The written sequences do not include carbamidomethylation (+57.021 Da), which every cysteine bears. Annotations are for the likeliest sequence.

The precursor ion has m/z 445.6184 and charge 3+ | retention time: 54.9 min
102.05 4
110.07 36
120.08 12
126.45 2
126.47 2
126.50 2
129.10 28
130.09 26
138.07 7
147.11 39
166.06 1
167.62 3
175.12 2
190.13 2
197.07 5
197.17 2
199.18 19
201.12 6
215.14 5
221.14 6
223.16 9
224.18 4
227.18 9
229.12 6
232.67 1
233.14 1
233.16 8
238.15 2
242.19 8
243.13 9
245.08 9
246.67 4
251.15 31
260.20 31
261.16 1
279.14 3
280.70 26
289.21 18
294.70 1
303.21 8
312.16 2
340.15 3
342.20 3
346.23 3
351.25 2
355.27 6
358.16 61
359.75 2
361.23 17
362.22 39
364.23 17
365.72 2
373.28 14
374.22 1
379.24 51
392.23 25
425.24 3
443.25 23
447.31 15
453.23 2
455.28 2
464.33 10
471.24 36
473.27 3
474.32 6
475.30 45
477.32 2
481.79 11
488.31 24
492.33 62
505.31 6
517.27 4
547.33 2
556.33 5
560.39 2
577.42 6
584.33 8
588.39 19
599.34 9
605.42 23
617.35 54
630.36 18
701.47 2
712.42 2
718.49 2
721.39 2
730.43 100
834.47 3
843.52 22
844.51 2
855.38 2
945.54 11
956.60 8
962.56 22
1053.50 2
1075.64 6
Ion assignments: {"147.11": "y1 +K", "260.20": "y2 +I", "373.28": "y3 +I", "488.31": "y4 +D", "617.35": "y5 +E", "730.43": "y6 +L", "365.72": "y6(2+)", "843.52": "y7 +I", "956.60": "y8 +I", "547.33": "y9(2+) +H", "242.19": "b2 +KL", "379.24": "b3 +H", "190.13": "b3(2+)", "492.33": "b4 +I", "246.67": "b4(2+)", "605.42": "b5 +I", "303.21": "b5(2+)", "718.49": "b6 +L", "359.75": "b6(2+)", "962.56": "b8 +ED", "481.79": "b8(2+)", "129.10": "y1-H2O", "130.09": "y1-NH3", "355.27": "y3-H2O", "599.34": "y5-H2O", "712.42": "y6-H2O", "224.18": "b2-H2O", "361.23": "b3-H2O", "362.22": "b3-NH3", "474.32": "b4-H2O", "475.30": "b4-NH3", "238.15": "b4-NH3(2+)", "588.39": "b5-NH3", "294.70": "b5-NH3(2+)", "701.47": "b6-NH3", "945.54": "b8-NH3", "473.27": "b8-NH3(2+)", "351.25": "a3", "464.33": "a4", "577.42": "a5", "199.18": "int(II-CO)", "201.12": "int(DI-CO)", "215.14": "int(LE-CO)", "223.16": "int(LH-CO)", "227.18": "int(II)", "229.12": "int(DI)", "243.13": "int(LE)", "245.08": "int(ED)", "251.15": "int(LH)", "340.15": "int(LED-H2O)", "342.20": "int(DII)", "358.16": "int(LED)", "364.23": "int(LHI)", "471.24": "int(ILED)", "477.32": "int(LHII)", "110.07": "Imm-H"}
Proposed sequence: KLHIILEDIIK (confidence 99%)
PTMs: none; Molecular formula: C63H111N15O16; Calculated monoisotopic mass: 1333.8333 Da; Precursor error: +0.0 ppm; Backbone bonds with an ion: 9 of 10; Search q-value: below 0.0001; Protein: PPM-type phosphatase domain-containing protein (SMACR_12795, A0A8S8ZX56); Position in protein: 248-258; Species: Sordaria macrospora; Residues the ladder does not order: K1-L2

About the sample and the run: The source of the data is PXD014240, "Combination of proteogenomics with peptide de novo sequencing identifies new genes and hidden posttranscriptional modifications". Origin (species): Sordaria macrospora. The sample: strain: R19027 (wild type); genotype: wild type; genome: PRJNA391581; material: mycelium; time: 7 days; medium: BMM liquid medium; method: trypsin digestion, pH 8. Digested with trypsin.